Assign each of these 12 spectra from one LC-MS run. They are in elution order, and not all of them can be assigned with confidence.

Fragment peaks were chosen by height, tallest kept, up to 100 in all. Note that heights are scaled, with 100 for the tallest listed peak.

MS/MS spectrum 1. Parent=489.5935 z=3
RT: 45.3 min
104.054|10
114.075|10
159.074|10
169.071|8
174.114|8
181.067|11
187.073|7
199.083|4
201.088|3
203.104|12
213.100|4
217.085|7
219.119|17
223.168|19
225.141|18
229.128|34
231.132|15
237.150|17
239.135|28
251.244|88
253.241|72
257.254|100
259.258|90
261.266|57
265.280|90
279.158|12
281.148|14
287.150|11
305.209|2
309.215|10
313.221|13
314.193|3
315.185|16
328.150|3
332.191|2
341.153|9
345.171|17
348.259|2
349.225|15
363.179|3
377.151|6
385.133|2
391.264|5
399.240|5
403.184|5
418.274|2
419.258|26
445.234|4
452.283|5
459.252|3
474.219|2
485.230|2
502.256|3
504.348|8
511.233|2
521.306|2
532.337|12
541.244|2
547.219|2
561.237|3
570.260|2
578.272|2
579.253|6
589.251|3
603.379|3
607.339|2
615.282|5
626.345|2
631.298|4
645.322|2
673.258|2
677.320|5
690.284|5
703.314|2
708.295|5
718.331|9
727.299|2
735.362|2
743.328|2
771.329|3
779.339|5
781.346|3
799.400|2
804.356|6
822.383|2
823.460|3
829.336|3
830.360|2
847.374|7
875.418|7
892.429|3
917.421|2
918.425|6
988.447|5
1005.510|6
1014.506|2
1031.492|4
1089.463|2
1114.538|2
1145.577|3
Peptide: [TMTpro]-NLAESEGMRR - 0.90
Interpreted peaks: immonium M (104.054), y2-17 (314.193), a1 (391.264), b1 (419.258), y3-17 (445.234), y4-17 (502.256), a2 (504.348), b2 (532.337), b3 (603.379), y5-17 (631.298), y6-17 (718.331), y6 (735.362), y7-17 (847.374), y8-18 (917.421), y8-17 (918.425), b7 (1005.510), y9-17 (1031.492)

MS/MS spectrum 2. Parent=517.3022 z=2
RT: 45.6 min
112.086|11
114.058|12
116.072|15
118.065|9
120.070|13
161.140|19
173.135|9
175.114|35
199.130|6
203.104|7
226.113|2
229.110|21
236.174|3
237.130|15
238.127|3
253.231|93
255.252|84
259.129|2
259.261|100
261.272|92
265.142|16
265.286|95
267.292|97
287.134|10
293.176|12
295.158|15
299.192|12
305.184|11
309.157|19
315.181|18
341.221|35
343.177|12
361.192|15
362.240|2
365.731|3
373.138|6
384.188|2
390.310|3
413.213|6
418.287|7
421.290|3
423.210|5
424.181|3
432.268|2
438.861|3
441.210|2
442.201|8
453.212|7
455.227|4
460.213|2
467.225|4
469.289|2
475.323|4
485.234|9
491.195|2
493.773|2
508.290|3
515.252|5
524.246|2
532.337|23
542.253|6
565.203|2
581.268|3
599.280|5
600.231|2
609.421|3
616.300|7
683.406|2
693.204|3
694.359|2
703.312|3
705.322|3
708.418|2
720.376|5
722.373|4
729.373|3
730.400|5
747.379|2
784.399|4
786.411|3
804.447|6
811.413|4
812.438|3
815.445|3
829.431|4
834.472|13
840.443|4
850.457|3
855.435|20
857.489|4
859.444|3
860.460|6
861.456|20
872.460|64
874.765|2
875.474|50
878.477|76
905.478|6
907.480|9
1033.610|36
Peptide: [TMTpro]-IGGPTER - 0.90
Interpreted peaks: immonium R-17 (112.086), y2-17 (287.134), a1 (390.310), b2 (475.323), y4-17 (485.234), parent-18(2+) (508.290), b3 (532.337), y5-17 (542.253), y6-17 (599.280), y6 (616.300)

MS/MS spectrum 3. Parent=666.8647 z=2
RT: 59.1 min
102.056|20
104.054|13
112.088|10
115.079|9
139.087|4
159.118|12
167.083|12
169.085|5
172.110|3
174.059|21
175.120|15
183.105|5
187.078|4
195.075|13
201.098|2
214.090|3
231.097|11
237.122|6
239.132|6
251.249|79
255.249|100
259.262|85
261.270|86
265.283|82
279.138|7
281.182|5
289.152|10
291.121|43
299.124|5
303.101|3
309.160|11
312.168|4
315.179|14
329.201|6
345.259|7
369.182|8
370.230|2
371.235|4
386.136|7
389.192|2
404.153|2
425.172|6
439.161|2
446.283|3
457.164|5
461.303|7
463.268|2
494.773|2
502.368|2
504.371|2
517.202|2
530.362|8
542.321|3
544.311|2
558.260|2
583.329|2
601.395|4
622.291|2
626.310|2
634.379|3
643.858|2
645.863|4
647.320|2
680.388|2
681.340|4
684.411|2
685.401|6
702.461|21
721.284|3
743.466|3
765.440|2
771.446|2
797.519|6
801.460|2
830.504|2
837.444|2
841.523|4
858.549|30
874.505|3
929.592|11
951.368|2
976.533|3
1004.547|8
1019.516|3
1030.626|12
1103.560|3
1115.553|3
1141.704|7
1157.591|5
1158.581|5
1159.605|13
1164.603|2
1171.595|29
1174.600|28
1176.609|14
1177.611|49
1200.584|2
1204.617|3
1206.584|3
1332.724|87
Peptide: [Acetyl]-METAPK[TMTpro]PGR - 0.90
Interpreted peaks: immonium E (102.056), immonium M (104.054), immonium R-17 (112.088), b1 (174.059), y1 (175.120), b2 (303.101), y3-17 (312.168), b3-18 (386.136), b3 (404.153), y5-17 (841.523), y5 (858.549), y6 (929.592), b6 (1004.547), y7 (1030.626)

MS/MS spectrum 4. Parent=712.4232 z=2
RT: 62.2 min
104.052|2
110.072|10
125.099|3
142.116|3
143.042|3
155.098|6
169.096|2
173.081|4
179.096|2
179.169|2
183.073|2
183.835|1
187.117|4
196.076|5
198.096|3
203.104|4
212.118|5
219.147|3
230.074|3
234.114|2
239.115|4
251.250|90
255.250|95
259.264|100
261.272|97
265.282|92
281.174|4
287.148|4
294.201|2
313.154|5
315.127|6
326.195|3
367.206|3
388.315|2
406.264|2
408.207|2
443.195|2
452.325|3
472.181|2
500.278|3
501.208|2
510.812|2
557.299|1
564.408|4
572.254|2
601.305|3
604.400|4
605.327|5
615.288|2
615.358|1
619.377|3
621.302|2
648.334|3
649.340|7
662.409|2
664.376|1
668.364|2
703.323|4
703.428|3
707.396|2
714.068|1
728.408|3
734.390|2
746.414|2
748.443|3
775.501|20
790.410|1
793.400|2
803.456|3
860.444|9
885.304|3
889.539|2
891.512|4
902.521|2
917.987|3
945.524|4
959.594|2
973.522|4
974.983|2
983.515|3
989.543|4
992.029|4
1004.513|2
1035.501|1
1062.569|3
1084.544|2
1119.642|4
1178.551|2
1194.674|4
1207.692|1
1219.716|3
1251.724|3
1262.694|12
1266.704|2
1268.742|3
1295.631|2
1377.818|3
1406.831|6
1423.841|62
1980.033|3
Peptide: [TMTpro]-TENPNIK[TMTpro] - 0.90
Interpreted peaks: b1 (406.264), y2 (564.408), b3 (649.340), parent-18(2+) (703.428), b4 (746.414), y4 (775.501), b5 (860.444), y5 (889.539), b6 (973.522), parent (1423.841)

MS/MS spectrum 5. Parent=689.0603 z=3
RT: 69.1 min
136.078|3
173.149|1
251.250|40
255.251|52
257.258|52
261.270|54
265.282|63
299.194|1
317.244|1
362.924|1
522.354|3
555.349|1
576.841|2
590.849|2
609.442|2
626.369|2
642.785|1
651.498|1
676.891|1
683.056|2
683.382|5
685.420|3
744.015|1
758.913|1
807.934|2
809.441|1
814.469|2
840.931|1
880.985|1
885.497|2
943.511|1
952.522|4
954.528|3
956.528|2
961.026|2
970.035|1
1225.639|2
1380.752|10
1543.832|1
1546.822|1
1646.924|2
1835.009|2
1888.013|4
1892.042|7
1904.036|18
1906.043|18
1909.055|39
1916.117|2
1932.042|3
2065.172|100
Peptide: [TMTpro]-NK[TMTpro]EEAAEYAK[TMTpro] - 0.90
Interpreted peaks: immonium Y (136.078), y2 (522.354), b5(2+) (590.849), b6(2+) (626.369), parent-18(3+) (683.056), parent-17(3+) (683.382), y3 (685.420), b9(2+) (807.934), y4 (814.469), y5 (885.497), y6 (956.528), b7 (1380.752), b8 (1543.832), y9 (1646.924), parent (2065.172)

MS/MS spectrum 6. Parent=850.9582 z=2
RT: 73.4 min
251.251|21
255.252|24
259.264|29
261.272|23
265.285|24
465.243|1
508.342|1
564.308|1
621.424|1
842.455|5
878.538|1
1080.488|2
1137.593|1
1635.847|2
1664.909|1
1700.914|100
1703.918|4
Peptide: [TMTpro]-C[Carbamidomethyl]VGSDEQLGK[TMTpro] - 0.90
Interpreted peaks: b1 (465.243), y2 (508.342), b2 (564.308), y3 (621.424), parent-17(2+) (842.455), y5 (878.538), b7 (1080.488), y8 (1137.593), parent (1700.914)

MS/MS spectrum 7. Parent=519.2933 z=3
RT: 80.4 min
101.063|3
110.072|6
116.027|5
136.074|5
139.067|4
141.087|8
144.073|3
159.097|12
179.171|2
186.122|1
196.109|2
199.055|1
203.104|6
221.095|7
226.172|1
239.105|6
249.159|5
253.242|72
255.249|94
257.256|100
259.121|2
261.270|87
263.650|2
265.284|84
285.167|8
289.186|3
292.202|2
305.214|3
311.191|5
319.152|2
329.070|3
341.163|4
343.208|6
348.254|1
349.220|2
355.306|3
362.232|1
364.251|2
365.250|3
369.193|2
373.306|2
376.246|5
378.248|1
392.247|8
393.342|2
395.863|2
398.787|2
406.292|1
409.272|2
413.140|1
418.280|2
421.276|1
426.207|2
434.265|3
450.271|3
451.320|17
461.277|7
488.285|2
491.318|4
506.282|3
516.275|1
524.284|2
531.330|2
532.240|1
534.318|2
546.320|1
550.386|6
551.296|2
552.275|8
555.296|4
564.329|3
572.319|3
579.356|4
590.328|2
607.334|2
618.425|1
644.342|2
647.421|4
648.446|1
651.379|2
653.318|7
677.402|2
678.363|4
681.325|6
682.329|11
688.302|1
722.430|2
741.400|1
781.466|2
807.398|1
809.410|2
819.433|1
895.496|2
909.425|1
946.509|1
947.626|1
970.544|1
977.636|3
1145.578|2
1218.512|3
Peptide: [TMTpro]-SC[Carbamidomethyl]EIDPVK[TMTpro] - 0.90
Interpreted peaks: cleaved tag (305.214), a1 (364.251), b1 (392.247), y1 (451.320), a2 (524.284), y2 (550.386), b2 (552.275), a3 (653.318), b3 (681.325), b5 (909.425)

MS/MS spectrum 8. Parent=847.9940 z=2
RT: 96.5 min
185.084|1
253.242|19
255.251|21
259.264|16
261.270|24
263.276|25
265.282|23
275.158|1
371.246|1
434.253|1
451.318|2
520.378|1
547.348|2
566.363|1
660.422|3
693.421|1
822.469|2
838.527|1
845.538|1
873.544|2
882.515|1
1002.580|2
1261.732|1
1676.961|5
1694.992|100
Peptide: [TMTpro]-ELLNVENQK[TMTpro] - 0.90
Interpreted peaks: b1 (434.253), y1 (451.318), b2 (547.348), b3 (660.422), y3 (693.421), y4 (822.469), a5 (845.538), b5 (873.544), b6 (1002.580), y8 (1261.732), parent (1694.992)

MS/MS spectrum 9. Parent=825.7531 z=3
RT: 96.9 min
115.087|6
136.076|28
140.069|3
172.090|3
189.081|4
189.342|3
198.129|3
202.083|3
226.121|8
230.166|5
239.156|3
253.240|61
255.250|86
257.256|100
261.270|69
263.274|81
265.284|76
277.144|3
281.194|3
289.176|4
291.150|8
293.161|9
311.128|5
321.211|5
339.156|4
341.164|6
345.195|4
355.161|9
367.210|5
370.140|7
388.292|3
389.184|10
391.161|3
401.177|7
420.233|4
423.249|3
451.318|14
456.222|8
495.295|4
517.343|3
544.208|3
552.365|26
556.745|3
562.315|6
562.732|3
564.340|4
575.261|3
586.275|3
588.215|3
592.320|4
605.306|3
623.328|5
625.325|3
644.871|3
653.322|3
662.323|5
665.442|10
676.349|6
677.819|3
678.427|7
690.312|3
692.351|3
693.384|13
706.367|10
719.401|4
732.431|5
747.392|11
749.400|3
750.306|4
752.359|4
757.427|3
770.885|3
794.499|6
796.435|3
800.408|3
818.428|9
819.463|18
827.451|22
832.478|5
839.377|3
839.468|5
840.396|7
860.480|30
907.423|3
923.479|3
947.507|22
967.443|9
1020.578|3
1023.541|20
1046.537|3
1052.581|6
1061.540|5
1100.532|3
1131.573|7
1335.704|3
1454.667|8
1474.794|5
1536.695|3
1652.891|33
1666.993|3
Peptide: [TMTpro]-NATDLQNSGMSEEELTK[TMTpro] - 0.90
Interpreted peaks: y1 (451.318), y2 (552.365), y3 (665.442), b4 (706.367), y4 (794.499), b5 (819.463), b6 (947.507), y6 (1052.581), b7 (1061.540), b8-17 (1131.573)

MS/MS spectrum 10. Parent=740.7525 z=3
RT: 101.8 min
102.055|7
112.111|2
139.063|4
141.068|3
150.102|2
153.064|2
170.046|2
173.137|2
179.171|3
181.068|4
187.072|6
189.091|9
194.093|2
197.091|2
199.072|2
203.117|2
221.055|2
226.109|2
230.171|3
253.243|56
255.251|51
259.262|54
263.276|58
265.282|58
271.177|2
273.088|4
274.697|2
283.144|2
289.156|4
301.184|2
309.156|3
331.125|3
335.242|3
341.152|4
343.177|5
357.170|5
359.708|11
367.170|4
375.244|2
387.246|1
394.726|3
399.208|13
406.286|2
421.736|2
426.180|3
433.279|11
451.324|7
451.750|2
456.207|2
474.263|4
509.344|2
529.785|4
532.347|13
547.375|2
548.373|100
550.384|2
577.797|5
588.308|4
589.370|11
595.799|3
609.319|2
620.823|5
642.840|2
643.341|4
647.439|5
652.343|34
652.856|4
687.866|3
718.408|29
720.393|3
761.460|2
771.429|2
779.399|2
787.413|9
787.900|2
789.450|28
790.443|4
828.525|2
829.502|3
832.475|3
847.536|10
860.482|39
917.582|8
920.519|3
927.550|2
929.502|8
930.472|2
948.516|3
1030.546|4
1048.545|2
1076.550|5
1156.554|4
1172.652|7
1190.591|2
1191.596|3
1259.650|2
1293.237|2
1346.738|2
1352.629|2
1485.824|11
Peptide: [TMTpro]-QVGEAASENLAQAVPK[TMTpro] - 0.99
Interpreted peaks: immonium E (102.055), y2(2+) (274.697), int SEN (331.125), b1 (433.279), y1 (451.324), b2 (532.347), y2 (548.373), b3 (589.370), y3 (647.439), b4 (718.408), b5-18 (771.429), b5 (789.450), y5-17 (829.502), b6 (860.482), y6 (917.582), b7-18 (929.502), b7-17 (930.472), b8 (1076.550), b9 (1190.591), y12-17 (1485.824)

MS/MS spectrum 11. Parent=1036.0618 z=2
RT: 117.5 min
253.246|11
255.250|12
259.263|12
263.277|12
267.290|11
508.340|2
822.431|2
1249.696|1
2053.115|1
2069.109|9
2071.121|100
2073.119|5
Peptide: [TMTpro]-DMASLPESEVSLGK[TMTpro] - 0.60
Interpreted peaks: y2 (508.340), b5 (822.431), y9 (1249.696), parent (2071.121)

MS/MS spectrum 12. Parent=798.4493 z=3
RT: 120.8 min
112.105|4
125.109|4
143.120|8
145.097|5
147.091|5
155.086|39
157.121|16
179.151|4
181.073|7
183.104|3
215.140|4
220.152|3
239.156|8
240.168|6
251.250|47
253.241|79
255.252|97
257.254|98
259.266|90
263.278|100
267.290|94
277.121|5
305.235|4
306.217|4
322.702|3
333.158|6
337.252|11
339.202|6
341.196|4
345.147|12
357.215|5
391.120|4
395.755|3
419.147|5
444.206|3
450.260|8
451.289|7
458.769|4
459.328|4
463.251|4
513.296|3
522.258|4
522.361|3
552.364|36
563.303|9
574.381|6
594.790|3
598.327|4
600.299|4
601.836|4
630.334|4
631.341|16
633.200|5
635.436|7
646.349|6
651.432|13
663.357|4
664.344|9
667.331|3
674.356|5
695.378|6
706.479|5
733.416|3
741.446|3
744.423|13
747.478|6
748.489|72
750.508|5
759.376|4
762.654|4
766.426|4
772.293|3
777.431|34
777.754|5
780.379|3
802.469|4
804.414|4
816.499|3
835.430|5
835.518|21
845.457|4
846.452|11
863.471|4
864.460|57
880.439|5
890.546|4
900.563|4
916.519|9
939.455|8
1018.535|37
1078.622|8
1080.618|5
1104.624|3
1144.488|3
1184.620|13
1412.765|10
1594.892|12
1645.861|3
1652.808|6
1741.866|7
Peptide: [TMTpro]-EETLSPGIALDQSPVTK[TMTpro] - 0.99
Interpreted peaks: int PGIA (339.202), int LDQS (444.206), y2 (552.364), b2 (563.303), y3 (651.432), b3 (664.344), y4 (748.489), b4 (777.431), y5 (835.518), b5-18 (846.452), b5 (864.460), b7 (1018.535), y7 (1078.622), b11-18 (1412.765), b13 (1645.861)

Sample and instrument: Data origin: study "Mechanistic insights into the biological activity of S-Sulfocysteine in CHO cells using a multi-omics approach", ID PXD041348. The sample material stems from Cricetulus griseus. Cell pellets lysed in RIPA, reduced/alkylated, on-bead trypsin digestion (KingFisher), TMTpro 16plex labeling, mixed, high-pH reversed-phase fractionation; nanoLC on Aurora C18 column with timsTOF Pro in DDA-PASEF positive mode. Digestion was done with trypsin. The mass spectrometer was timsTOF Pro.